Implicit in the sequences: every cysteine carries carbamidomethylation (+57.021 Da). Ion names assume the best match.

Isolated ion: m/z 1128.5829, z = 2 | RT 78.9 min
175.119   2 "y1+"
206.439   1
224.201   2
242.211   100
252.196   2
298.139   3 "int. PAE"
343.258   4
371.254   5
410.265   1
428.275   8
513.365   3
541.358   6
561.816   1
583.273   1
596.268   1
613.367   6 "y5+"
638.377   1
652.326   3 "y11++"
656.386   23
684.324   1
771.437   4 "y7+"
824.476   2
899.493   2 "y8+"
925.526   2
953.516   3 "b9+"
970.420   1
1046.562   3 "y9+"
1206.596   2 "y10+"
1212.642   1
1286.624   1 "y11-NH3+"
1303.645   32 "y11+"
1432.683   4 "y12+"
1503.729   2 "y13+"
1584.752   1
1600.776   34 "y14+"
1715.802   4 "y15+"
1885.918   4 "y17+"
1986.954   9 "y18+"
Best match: RITGLDPAEPCFQGTPELVR
ID confidence: fairly high, 90%
Modifications: only the fixed ones
Precursor mass error: +6.4 ppm
Share of listed intensity explained: 41%
Bond coverage: 13 of 19
Source protein: Pancreatic triacylglycerol lipase (PNLIP, P16233)

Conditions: This sample is of Homo sapiens origin. Sample conditions: clinical group: histologically normal; time: adult; material: pancreas; extract: basic reversed-phase peptide fractionation; method: basic reversed-phase fractionation, LTQ Orbitrap Elite; fraction: 11. The fragments were produced by HCD.